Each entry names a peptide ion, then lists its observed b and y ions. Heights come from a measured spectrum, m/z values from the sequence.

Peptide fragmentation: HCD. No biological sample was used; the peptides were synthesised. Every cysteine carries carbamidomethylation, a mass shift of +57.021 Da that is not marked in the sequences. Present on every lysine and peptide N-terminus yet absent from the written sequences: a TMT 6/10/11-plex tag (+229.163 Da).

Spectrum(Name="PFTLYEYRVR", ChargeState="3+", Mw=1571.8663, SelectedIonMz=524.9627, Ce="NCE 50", mz_values=[175.119,215.648,274.187,297.180,327.223,430.288,443.233,474.291,575.339,593.352,722.394,851.486,885.458,998.542,1099.589], intensity_values=[1000,20,180,140,50,180,30,630,450,50,20,20,40,10,20], label=["y1+","y3++","y2+","y4++","b1+","y3+","y6++","b2+","b3+","y4+","y5+","b5+","y6+","y7+","y8+"])

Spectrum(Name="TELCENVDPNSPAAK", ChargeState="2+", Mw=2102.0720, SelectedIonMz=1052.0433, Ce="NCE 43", mz_values=[331.218,376.276,447.313,457.269,460.260,518.350,573.345,615.403,702.435,733.375,816.478,862.418,913.530,976.461,1028.557,1075.529,1190.556], intensity_values=[390,540,390,30,1000,70,320,510,160,210,40,180,230,210,20,50,150], label=["b1+","y1+","y2+","y7++","b2+","y3+","b3+","y4+","y5+","b4+","y6+","b5+","y7+","b6+","y8+","b7+","b8+"])

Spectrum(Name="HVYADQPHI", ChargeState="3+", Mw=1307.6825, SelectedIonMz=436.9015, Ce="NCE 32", mz_values=[132.102,184.118,233.652,269.161,315.184,350.703,366.214,367.229,408.216,466.298,472.245,494.272,609.299,629.361,680.336,815.425,843.400,943.484], intensity_values=[10,100,50,160,50,40,350,1000,80,520,30,20,60,50,120,30,40,10], label=["y1+","b1++","b2++","y2+","b3++","b4++","y3+","b1+","b5++","b2+","b6++","y4+","y5+","b3+","y6+","b5+","y7+","b6+"])

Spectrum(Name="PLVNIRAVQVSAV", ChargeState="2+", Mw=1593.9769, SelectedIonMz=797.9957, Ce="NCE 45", mz_values=[118.086,189.123,276.155,440.307,461.805,497.324,539.375,546.858,610.887,653.418,660.422,703.938,766.502,829.489,922.604,942.573,993.641,1056.616,1092.709,1155.684,1220.768,1268.769], intensity_values=[100,110,30,710,280,90,620,70,260,1000,60,50,280,90,40,80,30,110,40,90,40,80], label=["y1+","y2+","y3+","b2+","b6++","b7++","b3+","b8++","b9++","b4+","b10++","b11++","b5+","y8+","b6+","y9+","b7+","y10+","b8+","y11+","b9+","y12+"])

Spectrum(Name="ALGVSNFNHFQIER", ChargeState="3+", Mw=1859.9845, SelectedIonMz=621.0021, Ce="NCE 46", mz_values=[175.119,301.207,304.162,414.291,415.219,417.246,471.313,545.304,570.381,657.413,692.373,771.456,829.432,918.525,943.474,1032.568,1090.543,1291.618], intensity_values=[980,500,70,330,20,130,1000,240,450,390,340,300,100,30,50,80,20,20], label=["y1+","b1+","y2+","b2+","y6++","y3+","b3+","y4+","b4+","b5+","y5+","b6+","y6+","b7+","y7+","b8+","y8+","y10+"])

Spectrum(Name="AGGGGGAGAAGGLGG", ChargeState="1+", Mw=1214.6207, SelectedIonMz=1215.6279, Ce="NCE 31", mz_values=[301.207,358.229,360.188,415.250,431.225,472.272,502.262,529.293,559.283,586.315,630.321,657.352,687.342,714.373,744.363,785.410,801.385,856.447,858.406,913.469,915.428,970.490,1083.574,1140.596], intensity_values=[260,150,20,160,50,170,20,200,40,300,10,580,10,560,10,1000,20,790,20,420,80,600,510,200], label=["b1+","b2+","y5+","b3+","y6+","b4+","y7+","b5+","y8+","b6+","y9+","b7+","y10+","b8+","y11+","b9+","y12+","b10+","y13+","b11+","y14+","b12+","b13+","b14+"])

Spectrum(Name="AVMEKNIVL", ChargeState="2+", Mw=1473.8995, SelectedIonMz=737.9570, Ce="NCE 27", mz_values=[301.207,400.276,509.312,531.316,566.333,622.875,660.359,672.410,815.555,944.598,1075.638,1174.707], intensity_values=[80,80,50,20,120,650,50,1000,40,20,40,30], label=["b1+","b2+","b5++","b3+","b6++","b7++","b4+","b8++","y5+","y6+","y7+","y8+"])